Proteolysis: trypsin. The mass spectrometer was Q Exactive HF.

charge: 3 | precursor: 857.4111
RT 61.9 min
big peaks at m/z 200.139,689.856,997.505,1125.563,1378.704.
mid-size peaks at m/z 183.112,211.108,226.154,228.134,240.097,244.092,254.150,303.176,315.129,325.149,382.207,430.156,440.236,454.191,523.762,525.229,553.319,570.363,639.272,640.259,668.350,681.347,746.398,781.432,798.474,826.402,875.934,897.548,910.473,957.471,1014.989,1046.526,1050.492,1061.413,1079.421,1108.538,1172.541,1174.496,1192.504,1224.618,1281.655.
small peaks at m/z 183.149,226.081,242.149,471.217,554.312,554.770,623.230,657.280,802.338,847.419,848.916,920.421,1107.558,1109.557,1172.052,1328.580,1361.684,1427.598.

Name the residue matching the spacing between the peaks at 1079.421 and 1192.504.
The gap equals 113.083 and corresponds to leucine or isoleucine (L/I), which has a residue mass of 113.084.

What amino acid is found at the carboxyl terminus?
Arginine, symbol R.

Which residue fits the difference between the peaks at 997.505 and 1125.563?
Taking the difference yields 128.058, in agreement with glutamine (Q), residue mass 128.059.

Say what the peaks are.
  303.176 y2
  440.236 y3
  553.319 y4
  668.350 y5
  781.432 y6
  910.473 y7
  997.505 y8
  1125.563 y9
  1224.618 y10
  1281.655 y11
  1378.704 y12
  689.856 y12 2+
  746.398 y13 2+
  847.419 y15 2+
  875.934 y16 2+
  957.471 y17 2+
  1014.989 y18 2+
  1050.492 y19 2+
  1172.052 y21 2+
  228.134 b2
  471.217 b4
  657.280 b6
  1079.421 b10
  1192.504 b11
  382.207 y6-H2O 2+
  1107.558 y9-H2O
  1108.538 y9-NH3
  554.770 y9-NH3 2+
  1361.684 y12-NH3
  681.347 y12-NH3 2+
  211.108 b2-NH3
  325.149 b3-NH3
  454.191 b4-NH3
  525.229 b5-NH3
  639.272 b6-H2O
  640.259 b6-NH3
  802.338 b7-H2O
  1061.413 b10-H2O
  1174.496 b11-H2O
  1328.580 b13-H2O
  200.139 a2
  226.081 int NE-H2O
  244.092 int NE
  254.150 int PGV
  315.129 int NEA
  430.156 int NEAD

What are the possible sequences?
{"QVNEADYGSDLPGVQSELDIHQR": "firm"}

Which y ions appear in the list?
y2, y3, y4, y5, y6, y7, y8, y9, y10, y11, y12, y13, y15, y16, y17, y18, y19 and y21.